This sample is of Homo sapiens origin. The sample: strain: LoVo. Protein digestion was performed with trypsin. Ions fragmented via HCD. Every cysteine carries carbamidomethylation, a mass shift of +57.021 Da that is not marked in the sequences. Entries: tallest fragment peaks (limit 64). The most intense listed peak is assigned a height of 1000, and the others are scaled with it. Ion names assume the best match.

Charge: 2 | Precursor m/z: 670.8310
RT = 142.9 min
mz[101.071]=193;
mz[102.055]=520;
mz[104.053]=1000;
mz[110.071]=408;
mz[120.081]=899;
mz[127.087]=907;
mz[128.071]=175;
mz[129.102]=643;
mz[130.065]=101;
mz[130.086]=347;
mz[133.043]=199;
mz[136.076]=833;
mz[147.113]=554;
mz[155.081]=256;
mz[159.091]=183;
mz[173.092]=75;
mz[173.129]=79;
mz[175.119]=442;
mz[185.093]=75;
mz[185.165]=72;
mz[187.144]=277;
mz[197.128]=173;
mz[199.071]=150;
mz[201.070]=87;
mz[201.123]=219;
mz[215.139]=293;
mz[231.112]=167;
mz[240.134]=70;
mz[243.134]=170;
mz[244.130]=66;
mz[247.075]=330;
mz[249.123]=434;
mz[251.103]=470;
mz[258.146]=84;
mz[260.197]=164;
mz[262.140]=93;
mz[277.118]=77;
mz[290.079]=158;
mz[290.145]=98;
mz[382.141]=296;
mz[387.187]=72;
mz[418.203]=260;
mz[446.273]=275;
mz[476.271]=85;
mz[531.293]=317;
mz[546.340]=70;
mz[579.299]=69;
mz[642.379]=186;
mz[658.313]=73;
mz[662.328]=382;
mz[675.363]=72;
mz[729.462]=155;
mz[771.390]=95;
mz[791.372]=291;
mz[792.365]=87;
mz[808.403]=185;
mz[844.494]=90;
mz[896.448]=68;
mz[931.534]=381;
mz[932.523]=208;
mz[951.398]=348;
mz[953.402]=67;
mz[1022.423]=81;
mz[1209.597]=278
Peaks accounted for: {"y1 +K": 147.113, "y2 +L": 260.197, "y3 +W": 446.273, "y6 +AIV": 729.462, "y7 +D": 844.494, "y8 +S": 931.534, "y10 +N[Deamidated]Y": 1209.597, "b2 +MN[Deamidated]": 247.075, "y1-H2O": 129.102, "y1-NH3": 130.086, "a3": 382.141, "prec-NH3^2+": 662.328, "int(SDAI)": 387.187, "immonium M": 104.053, "immonium Y": 136.076, "immonium W": 159.091}
Candidate sequences:
- MN[Deamidated]YSDAIVWLK	99%
Molecular formula: C62H93N13O18S
Calculated monoisotopic mass: 1339.6482 Da
Matched intensity: 37%
Bond coverage: 8 of 10
Observed mass: 1339.647 Da